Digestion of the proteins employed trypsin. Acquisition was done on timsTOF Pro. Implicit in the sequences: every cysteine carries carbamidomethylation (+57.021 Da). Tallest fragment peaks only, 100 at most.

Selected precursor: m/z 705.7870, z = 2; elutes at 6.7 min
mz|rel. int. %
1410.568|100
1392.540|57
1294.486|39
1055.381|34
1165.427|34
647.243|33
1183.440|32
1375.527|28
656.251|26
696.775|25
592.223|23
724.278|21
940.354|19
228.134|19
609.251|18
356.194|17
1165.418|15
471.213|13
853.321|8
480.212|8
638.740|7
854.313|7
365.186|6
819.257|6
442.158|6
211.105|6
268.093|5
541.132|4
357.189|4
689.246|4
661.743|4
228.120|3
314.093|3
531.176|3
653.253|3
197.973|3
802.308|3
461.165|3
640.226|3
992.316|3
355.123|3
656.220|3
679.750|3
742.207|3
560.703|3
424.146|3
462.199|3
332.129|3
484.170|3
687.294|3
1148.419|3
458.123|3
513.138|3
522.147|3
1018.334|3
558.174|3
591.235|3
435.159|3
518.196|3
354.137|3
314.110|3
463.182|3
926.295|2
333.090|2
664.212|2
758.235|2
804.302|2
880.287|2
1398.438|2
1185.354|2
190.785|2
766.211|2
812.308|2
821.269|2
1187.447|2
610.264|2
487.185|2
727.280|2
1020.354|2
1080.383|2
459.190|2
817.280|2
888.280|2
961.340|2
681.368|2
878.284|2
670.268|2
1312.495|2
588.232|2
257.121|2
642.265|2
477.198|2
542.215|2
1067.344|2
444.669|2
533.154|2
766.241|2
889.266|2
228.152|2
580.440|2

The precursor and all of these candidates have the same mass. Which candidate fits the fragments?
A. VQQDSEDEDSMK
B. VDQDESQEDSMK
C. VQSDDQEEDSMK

Answer: A (VQQDSEDEDSMK). How many b and y ions does each candidate match? 14 for A, 6 for B and 8 for C.

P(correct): 99%
Assignments: 211.105 -> b2-NH3 | 228.134 -> b2 | 356.194 -> b3 | 365.186 -> y3 | 462.199 -> y4-H2O | 463.182 -> y4-NH3 | 471.213 -> b4 | 480.212 -> y4 | 592.223 -> y10^2 | 609.251 -> y5 | 647.243 -> y11-H2O^2 | 656.251 -> y11^2 | 670.268 -> b6-NH3 | 687.294 -> b6 | 696.775 -> p-H2O^2 | 724.278 -> y6 | 853.321 -> y7 | 940.354 -> y8 | 1055.381 -> y9 | 1165.427 -> y10-H2O | 1183.440 -> y10 | 1410.568 -> p